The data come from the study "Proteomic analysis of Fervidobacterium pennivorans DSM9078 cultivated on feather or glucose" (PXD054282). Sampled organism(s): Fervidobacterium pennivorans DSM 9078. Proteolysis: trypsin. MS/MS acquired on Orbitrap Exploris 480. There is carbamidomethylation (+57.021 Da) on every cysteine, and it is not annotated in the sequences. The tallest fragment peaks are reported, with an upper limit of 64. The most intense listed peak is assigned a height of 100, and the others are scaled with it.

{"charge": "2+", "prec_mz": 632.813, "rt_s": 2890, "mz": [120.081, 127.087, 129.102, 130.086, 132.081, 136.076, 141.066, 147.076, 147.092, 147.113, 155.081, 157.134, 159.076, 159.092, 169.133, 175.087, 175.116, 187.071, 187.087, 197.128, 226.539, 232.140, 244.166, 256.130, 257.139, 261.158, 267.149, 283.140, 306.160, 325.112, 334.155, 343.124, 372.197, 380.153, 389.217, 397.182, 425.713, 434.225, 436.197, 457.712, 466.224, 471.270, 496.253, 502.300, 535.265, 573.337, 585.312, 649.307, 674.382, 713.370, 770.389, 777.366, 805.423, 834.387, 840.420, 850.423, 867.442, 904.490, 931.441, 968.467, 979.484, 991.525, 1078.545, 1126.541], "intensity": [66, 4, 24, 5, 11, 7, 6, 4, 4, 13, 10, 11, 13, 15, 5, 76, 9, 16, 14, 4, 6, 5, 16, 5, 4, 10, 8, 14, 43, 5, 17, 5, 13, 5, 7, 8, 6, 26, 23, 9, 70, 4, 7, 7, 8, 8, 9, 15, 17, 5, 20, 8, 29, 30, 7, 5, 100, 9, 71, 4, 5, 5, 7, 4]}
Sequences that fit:
- GESSVMTALQGGK (confidence 99%)
Mods: none; Matched intensity: 17%; Bonds covered: 10 of 12; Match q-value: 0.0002; From protein: ATP-dependent 6-phosphofructokinase (pfkA, H9UET0); Species: Fervidobacterium pennivorans; Observed mass: 1263.611 Da; Residues whose order the peaks leave open: G1-E2
Peak identities: y1 +K (147.113), y3 +GG (261.158), y4 +Q (389.217), y5 +L (502.300), y6 +A (573.337), y7 +T (674.382), y8 +M (805.423), y9 +V (904.490), y10 +S (991.525), y11 +S (1078.545), b2 +GE (187.071), y1-H2O (129.102), y1-NH3 (130.086), b4-H2O (343.124), a2 (159.076)
Likely co-fragmented peptide: FWPGQNVGM[Oxidation]GR (2+), giving y2 (232.140), b2 (334.155), y4 (436.197), y5 (535.265), y6 (649.307), y7 (777.366), y8 (834.387), y9 (931.441)